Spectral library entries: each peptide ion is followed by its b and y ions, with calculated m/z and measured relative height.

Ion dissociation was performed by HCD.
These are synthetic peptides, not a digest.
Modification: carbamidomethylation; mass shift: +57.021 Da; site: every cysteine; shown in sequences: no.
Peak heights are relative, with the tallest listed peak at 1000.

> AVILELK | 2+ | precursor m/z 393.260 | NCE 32
(147.113 343) y1
(171.113 553) b2
(251.665 2) y4++
(260.197 1000) y2
(284.197 49) b3
(308.207 27) y5++
(357.742 2) y6++
(389.239 361) y3
(397.281 4) b4
(502.324 753) y4
(615.408 934) y5
(714.476 54) y6

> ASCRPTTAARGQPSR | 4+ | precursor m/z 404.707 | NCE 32
(159.076 50) b2
(175.119 70) y1
(180.106 6) y3++
(262.151 3) y2
(359.204 59) y3
(381.207 18) y11+++
(386.215 40) y7++
(387.682 7) b7++
(421.733 107) y8++
(433.241 66) y12+++
(472.257 125) y9++
(486.585 604) y13+++
(487.262 175) y4
(515.595 1000) y14+++
(522.781 94) y10++
(544.284 76) y5
(571.307 294) y11++
(649.358 4) y12++
(721.352 5) b14++
(774.356 12) b7
(845.393 4) b8

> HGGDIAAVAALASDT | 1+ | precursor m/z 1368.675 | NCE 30
(367.136 447) b4
(480.220 451) b5
(551.257 793) b6
(622.294 1000) b7
(721.363 879) b8
(792.400 716) b9
(863.437 855) b10
(976.521 408) b11
(1047.558 140) b12

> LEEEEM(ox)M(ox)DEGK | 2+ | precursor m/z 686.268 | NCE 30
(147.113 110) y1
(204.134 264) y2
(243.134 1000) b2
(333.177 125) y3
(372.177 180) b3
(448.204 101) y4
(595.239 183) y5
(742.275 303) y6
(871.317 276) y7
(1000.360 347) y8
(1129.402 583) y9
(1258.445 178) y10

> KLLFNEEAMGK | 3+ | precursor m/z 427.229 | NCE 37
(147.113 484) y1
(204.134 1000) y2
(242.186 99) b2
(335.175 469) y3
(355.270 294) b3
(406.212 416) y4
(502.339 160) b4
(535.254 106) y5
(616.382 18) b5
(664.297 36) y6
(745.424 38) b6

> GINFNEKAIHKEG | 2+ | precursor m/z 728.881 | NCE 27
(171.113 161) b2
(285.156 384) b3
(333.177 615) y3
(470.236 378) y4
(583.320 185) y5
(586.807 232) y10++
(626.844 1000) b11++
(643.828 665) y11++
(654.357 440) y6
(691.365 559) b12++
(782.452 120) y7
(911.495 124) y8
(987.526 222) b9
(1025.537 304) y9
(1124.585 335) b10
(1286.649 157) y11

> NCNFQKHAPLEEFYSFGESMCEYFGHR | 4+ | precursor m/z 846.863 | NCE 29
(175.119 638) y1
(275.081 382) b2
(312.178 177) y2
(369.199 584) y3
(465.206 147) b7++
(484.706 275) y7++
(500.725 311) b8++
(516.268 672) y4
(550.226 244) y8++
(593.742 304) y9++
(670.314 192) b11++
(679.331 888) y5
(686.774 140) y11++
(734.836 298) b12++
(808.370 977) b13++
(808.374 977) y6
(889.901 232) b14++
(933.417 393) b15++
(968.404 1000) y7
(1000.442 534) b8
(1099.445 266) y8
(1099.984 318) b18++
(1186.477 453) y9
(1193.001 251) y19++
(1372.541 280) y11

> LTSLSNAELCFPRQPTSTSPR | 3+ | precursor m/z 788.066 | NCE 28
(175.119 5) y1
(215.139 235) b2
(272.172 12) y2
(302.171 74) b3
(373.196 8) y7++
(415.255 30) b4
(460.251 6) y4
(502.287 17) b5
(515.275 9) y9++
(563.802 165) y10++
(616.330 9) b6
(637.336 104) y11++
(687.367 20) b7
(717.351 203) y12++
(745.377 38) b13++
(745.384 38) y7
(773.893 297) y13++
(816.410 13) b8
(838.415 434) y14++
(873.442 9) y8
(873.933 347) y15++
(929.494 6) b9
(930.955 427) y16++
(974.471 1000) y17++
(1031.013 213) y18++
(1074.529 582) y19++
(1125.053 104) y20++

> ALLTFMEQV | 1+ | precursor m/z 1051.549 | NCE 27
(185.128 168) b2
(246.145 493) y2
(298.213 278) b3
(375.187 313) y3
(399.260 632) b4
(506.228 519) y4
(653.296 583) y5
(677.369 930) b6
(754.344 382) y6
(806.412 1000) b7
(867.428 223) y7
(934.470 781) b8